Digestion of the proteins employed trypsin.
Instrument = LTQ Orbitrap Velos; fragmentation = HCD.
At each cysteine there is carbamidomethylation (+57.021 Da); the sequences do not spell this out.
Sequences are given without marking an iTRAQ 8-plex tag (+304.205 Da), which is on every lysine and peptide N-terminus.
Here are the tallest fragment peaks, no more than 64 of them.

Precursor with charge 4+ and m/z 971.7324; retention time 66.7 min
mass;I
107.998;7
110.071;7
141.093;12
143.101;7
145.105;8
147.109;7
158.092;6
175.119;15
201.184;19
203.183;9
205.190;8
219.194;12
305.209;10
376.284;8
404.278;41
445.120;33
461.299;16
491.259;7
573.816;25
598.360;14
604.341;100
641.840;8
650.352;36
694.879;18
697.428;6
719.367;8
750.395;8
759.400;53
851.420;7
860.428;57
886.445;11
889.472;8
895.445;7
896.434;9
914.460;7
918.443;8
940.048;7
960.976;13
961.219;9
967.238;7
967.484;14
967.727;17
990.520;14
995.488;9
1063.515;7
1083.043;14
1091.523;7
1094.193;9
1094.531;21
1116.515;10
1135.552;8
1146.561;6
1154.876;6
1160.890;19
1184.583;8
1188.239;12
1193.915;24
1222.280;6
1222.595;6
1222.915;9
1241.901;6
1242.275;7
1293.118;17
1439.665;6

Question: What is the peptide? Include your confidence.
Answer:
  VGHVTERTDASSASSFLDSDELERTGIDLGTTGR (confident, 99%)

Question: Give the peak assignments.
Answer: {"604.341": "y6", "860.428": "y16++", "759.400": "y14++", "404.278": "b1", "650.352": "b9++", "573.816": "y11++", "1094.531": "b28+++ 13C", "1160.890": "y33+++", "694.879": "y13++", "1293.118": "y25++", "967.727": "prec-NH3++++ 13C", "461.299": "b2", "175.119": "y1", "1083.043": "b18++", "967.484": "prec-NH3++++", "598.360": "b3", "990.520": "y10", "886.445": "b15-H2O++", "305.209": "whole tag", "1094.193": "b28+++", "889.472": "y9", "376.284": "a1", "641.840": "b9-NH3++", "750.395": "y14-H2O++", "1184.583": "b31+++", "719.367": "y7", "110.071": "imm(H)", "1091.523": "y20++", "491.259": "y5", "895.445": "b15++", "967.238": "prec-H2O++++", "851.420": "y16-H2O++", "158.092": "y1-NH3", "697.428": "b4"}

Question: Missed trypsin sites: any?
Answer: No cut occurred after R7 and R24, so the count is 2.